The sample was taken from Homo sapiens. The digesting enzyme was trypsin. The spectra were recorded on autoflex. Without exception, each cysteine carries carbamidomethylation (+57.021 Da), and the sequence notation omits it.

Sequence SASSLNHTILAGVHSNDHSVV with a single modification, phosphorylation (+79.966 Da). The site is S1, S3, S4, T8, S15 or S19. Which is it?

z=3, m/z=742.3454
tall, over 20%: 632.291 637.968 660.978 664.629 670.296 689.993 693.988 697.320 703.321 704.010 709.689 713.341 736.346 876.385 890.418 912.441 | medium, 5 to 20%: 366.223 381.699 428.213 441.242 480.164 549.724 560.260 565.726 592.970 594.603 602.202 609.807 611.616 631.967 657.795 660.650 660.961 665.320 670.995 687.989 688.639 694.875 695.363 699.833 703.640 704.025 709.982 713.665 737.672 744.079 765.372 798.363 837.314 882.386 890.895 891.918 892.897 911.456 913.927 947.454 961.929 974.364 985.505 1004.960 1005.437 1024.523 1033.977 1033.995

Putting the modification on S15 matches y4 at 441.242 and b17^2+ at 892.897; putting it on S19 does not. Localization to S15 is in line with y12^2+ at 657.795, y7 at 837.314 and b9 at 911.456; localization to T8 is not. A modification at S15 accounts for b7 at 697.320, y16^2+ at 890.418 and b9 at 911.456, whereas one at S4 does not. Modified at S15: SASSLNHTILAGVHS[Phospho]NDHSVV.

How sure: 0.98
Labelled peaks: 441.242 -> y4 | 837.314 -> y7 +S[Phospho]ND | 974.364 -> y8 +H | 565.726 -> y10^2+ +GV | 657.795 -> y12^2+ +LA | 890.418 -> y16^2+ | 660.650 -> y18^3+ +SL | 1033.995 -> y19^2+ +S | 560.260 -> b6 | 697.320 -> b7 +H | 798.363 -> b8 +T | 911.456 -> b9 +I | 1024.523 -> b10 +L | 694.875 -> b14^2+ | 892.897 -> b17^2+ +S[Phospho]ND | 1004.960 -> b19^2+ +HS | 876.385 -> y8-H3PO4 | 428.213 -> b5-H2O | 912.441 -> b18-H3PO4^2+ | 709.689 -> prec-H3PO4^3+ | 736.346 -> prec-H2O^3+